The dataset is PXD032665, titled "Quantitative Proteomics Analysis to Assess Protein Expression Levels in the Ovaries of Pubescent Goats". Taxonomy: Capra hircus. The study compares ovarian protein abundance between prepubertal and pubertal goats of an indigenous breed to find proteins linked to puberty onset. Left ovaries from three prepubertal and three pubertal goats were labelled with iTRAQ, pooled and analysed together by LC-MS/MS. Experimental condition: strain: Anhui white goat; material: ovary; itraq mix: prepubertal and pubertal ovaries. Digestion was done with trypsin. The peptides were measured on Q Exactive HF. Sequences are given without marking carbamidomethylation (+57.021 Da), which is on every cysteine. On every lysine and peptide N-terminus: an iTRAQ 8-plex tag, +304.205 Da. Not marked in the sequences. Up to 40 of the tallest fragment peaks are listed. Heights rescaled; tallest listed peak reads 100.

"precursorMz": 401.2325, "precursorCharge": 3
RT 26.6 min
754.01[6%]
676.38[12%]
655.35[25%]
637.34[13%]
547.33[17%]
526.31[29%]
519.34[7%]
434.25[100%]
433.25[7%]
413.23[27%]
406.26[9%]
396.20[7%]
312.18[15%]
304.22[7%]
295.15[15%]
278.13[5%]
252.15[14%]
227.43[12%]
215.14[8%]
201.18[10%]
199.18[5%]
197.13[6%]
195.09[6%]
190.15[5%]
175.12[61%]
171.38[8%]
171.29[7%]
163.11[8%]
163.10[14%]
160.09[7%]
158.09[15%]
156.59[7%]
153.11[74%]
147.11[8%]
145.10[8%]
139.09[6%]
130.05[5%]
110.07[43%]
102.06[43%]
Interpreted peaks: 434.25 b_1; 175.12 y_1; 102.06 imm E; 110.07 imm H; 526.31 y_4; 413.23 y_3; 655.35 y_5; 547.33 b_2; 312.18 y_2; 158.09 y_1-NH3; 295.15 y_2-NH3; 637.34 y_5-H2O; 676.38 b_3; 406.26 a_1; 215.14 internal LT; 519.34 a_2; 156.59 y_2²⁺; 396.20 y_3-NH3; 197.13 internal LT-H2O
Interpretation: EIELTHR
Confidence: confident, 99%
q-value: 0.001
Taxon: Capra hircus
Observed mass: 1200.676 Da
Order not fixed by the main ion series: none